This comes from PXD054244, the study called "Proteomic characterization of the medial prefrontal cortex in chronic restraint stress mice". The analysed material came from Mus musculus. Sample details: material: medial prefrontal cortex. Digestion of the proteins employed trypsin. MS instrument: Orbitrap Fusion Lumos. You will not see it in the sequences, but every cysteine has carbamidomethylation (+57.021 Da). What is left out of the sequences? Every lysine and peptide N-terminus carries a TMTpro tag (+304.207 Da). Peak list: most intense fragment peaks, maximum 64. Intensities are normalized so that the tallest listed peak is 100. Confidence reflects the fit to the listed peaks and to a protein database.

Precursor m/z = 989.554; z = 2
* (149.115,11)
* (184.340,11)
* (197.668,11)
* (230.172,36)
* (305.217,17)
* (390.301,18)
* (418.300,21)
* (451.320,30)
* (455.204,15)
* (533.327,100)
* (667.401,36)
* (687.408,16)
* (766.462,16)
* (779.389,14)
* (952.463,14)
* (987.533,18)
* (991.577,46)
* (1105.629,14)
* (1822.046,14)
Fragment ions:
  451.320 y1
  667.401 y3
  766.462 y4
  991.577 y6
  1105.629 y7
  418.300 b1
  533.327 b2
  687.408 b4
  987.533 b6
  390.301 a1
  455.204 int PGWN
  305.217 tag ion
Best hit: LDPGWNPQVSEK
P(correct): 99%
Modified residues: only the fixed ones; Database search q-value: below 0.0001; Protein: Acyl-CoA-binding domain-containing protein 6 (Acbd6, Q9D061); Location: 121-132; Organism: Mus musculus